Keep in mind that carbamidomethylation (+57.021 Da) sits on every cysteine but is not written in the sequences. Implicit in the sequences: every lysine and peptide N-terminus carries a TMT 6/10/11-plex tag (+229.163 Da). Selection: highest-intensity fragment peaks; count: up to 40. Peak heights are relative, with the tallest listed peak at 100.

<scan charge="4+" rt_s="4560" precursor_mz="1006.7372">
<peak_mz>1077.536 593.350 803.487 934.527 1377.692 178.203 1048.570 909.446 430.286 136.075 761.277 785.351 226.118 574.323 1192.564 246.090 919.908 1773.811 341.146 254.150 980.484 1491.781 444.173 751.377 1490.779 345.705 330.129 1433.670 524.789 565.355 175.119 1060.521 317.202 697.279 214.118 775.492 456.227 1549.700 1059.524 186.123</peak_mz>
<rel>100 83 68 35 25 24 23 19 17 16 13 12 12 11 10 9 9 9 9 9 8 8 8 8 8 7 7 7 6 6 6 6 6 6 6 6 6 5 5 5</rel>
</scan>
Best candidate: SLYPLMNVDDLYGTLYVPQDGTM(ox)DPAGTCTTLTR (probable)
Modifications: oxidation on M23
Formula: C172[13C]4H276N41[15N]O59S3
Precursor error: +1.1 ppm
Intensity explained: 86%
Cleavages seen: 14 of 33
Observed mass: 4022.920 Da
Fragment annotation:
  136.075 imm(Y)
  175.119 y1
  186.123 y3-H2O(2+)
  214.118 NV internal
  226.118 PQ internal
  246.090 MN internal
  317.202 b1
  330.129 VDD internal
  341.146 PQD internal
  430.286 b2
  444.173 NVDD internal
  456.227 PLMN internal
  565.355 a3
  574.323 y5-NH3
  593.350 b3
  751.377 y6
  775.492 a5
  803.487 b5
  909.446 y8
  934.527 b6
  980.484 y9
  1048.570 b7
  1059.524 y10-H2O
  1060.521 y10-H2O iso1
  1077.536 y10
  1192.564 y11
  1377.692 b10
  1433.670 y14-CH4SO
  1490.779 b11
  1491.781 b11 iso1
  1773.811 y17-CH4SO

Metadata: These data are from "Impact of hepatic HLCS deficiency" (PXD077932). This sample is of Mus musculus origin. Conditions of this sample: run type: fraction series; material: liver; genotype: Hlcs floxed; time: 24 h fasted; tmt mix: eGFP-injected control and iCre-injected Hlcs liver knockout; fraction: 8. The digestion used trypsin. Tandem mass spectra were obtained on Orbitrap Fusion Lumos by means of HCD fragmentation.